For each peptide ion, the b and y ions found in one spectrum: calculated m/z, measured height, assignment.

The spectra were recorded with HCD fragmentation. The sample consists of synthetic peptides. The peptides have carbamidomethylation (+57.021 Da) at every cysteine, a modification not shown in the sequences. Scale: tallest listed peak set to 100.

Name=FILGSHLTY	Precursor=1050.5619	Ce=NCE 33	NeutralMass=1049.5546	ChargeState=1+
261.160; 14 (b2) / 374.244; 4 (b3) / 396.213; 2 (y3) / 431.265; 4 (b4) / 518.297; 9 (b5) / 533.272; 33 (y4) / 620.304; 9 (y5) / 655.356; 100 (b6)
677.325; 14 (y6) / 768.440; 62 (b7) / 790.409; 19 (y7) / 869.488; 28 (b8)
//

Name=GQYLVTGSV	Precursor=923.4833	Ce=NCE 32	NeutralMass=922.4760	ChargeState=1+
186.087; 47 (b2) / 205.118; 4 (y2) / 262.140; 3 (y3) / 349.151; 100 (b3) / 363.187; 7 (y4) / 462.235; 29 (b4) / 561.303; 8 (b5) / 662.351; 3 (b6)
719.372; 1 (b7)
//

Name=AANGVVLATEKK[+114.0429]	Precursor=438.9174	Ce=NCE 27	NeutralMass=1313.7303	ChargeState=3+
143.081; 39 (b2) / 257.124; 6 (b3) / 261.156; 9 (y1) / 310.174; 6 (y4++) / 314.146; 10 (b4) / 345.693; 4 (y5++) / 389.251; 18 (y2) / 402.235; 3 (y6++)
413.214; 15 (b5) / 451.769; 9 (y7++) / 501.303; 4 (y8++) / 512.283; 17 (b6) / 518.293; 19 (y3) / 529.814; 8 (y9++) / 619.341; 65 (y4) / 622.354; 2 (y11++)
625.367; 6 (b7) / 690.378; 100 (y5) / 803.462; 57 (y6) / 902.531; 40 (y7) / 1001.599; 1 (y8) / 1058.620; 2 (y9)
//

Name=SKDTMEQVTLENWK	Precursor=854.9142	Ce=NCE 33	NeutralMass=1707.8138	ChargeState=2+
147.113; 32 (y1) / 216.134; 65 (b2) / 331.161; 53 (b3) / 333.192; 47 (y2) / 432.209; 29 (b4) / 447.235; 56 (y3) / 576.278; 62 (y4) / 689.362; 41 (y5)
692.292; 21 (b6) / 790.409; 100 (y6) / 889.478; 35 (y7) / 919.419; 15 (b8) / 1017.536; 26 (y8) / 1020.467; 12 (b9) / 1133.551; 15 (b10) / 1146.579; 44 (y9)
1277.620; 35 (y10) / 1376.636; 15 (b12) / 1378.667; 35 (y11) / 1493.694; 32 (y12)
//

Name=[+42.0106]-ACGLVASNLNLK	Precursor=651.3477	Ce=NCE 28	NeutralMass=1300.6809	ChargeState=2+
147.113; 14 (y1) / 260.197; 8 (y2) / 274.086; 13 (b2) / 331.107; 100 (b3) / 374.240; 11 (y3) / 444.191; 72 (b4) / 487.324; 5 (y4) / 543.260; 28 (b5)
594.824; 14 (y11++) / 601.367; 11 (y5) / 614.297; 7 (b6) / 688.399; 38 (y6) / 701.329; 1 (b7) / 759.436; 86 (y7) / 858.504; 80 (y8) / 928.456; 3 (b9)
971.588; 9 (y9) / 1028.610; 21 (y10) / 1155.583; 4 (b11)
//

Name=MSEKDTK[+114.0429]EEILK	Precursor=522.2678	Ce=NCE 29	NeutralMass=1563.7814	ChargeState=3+
147.113; 11 (y1) / 219.080; 4 (b2) / 260.197; 9 (y2) / 373.281; 3 (y3) / 487.779; 2 (y7++) / 502.324; 4 (y4) / 591.244; 3 (b5) / 609.340; 14 (y9++)
631.366; 7 (y5) / 653.303; 2 (b10++) / 673.862; 15 (y10++) / 692.292; 1 (b6) / 717.378; 100 (y11++) / 873.504; 1 (y6) / 974.552; 3 (y7) / 1089.579; 6 (y8)
1217.674; 1 (y9)
//

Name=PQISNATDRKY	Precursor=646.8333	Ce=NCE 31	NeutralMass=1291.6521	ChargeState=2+
182.081; 1 (y1) / 226.119; 100 (b2) / 310.176; 3 (y2) / 339.203; 22 (b3) / 426.235; 5 (b4) / 466.277; 16 (y3) / 477.736; 2 (y8++) / 534.278; 4 (y9++)
540.278; 2 (b5) / 556.296; 16 (b10++) / 581.304; 4 (y4) / 598.307; 13 (y10++) / 611.315; 2 (b6) / 682.352; 11 (y5) / 753.389; 10 (y6) / 827.389; 3 (b8)
867.432; 14 (y7) / 954.464; 56 (y8) / 983.490; 2 (b9) / 1067.548; 56 (y9) / 1195.607; 8 (y10)
//